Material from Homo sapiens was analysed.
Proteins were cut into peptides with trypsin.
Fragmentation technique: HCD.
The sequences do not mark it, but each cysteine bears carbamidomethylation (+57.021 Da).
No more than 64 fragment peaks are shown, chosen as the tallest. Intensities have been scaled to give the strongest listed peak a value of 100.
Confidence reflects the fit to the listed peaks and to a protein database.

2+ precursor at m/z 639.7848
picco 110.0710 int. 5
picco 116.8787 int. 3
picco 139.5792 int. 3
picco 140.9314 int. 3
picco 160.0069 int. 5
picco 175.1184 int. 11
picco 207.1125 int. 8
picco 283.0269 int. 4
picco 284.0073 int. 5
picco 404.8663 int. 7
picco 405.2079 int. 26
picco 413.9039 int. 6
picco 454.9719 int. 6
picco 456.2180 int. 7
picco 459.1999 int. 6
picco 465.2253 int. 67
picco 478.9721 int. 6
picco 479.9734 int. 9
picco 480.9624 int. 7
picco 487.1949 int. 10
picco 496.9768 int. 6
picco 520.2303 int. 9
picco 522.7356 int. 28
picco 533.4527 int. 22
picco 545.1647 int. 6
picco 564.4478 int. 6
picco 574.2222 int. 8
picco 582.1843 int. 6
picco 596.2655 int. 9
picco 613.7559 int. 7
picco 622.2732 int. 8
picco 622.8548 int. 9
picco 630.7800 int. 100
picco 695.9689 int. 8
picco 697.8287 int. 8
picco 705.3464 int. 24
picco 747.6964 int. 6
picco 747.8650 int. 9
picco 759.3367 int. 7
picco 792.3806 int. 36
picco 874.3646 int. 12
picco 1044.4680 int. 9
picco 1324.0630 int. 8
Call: SFDHSGKDTER
Reliability: 0.99
Calculated mass: 1277.5636 Da; Precursor error: -6.7 ppm; Bonds covered: 8 of 10; From protein: 4'-phosphopantetheine phosphatase (PANK4, Q9NVE7); Location: 63-73; Organism: Homo sapiens; Observed mass: 1277.555 Da
Fragment ions: {"y(1)": 175.12, "y(3)": 405.21, "y(4)": 520.23, "y(6)": 705.35, "y(7)": 792.38, "y(8)^2+": 465.23, "y(9)": 1044.47, "y(9)^2+": 522.74, "y(10)^2+": 596.27, "b(4)": 487.19, "b(5)": 574.22, "b(7)": 759.34, "b(8)": 874.36, "y(8)-H2O^2+": 456.22, "a(2)": 207.11, "a(4)": 459.20, "precursor-H2O^2+": 630.78, "immonium H": 110.07}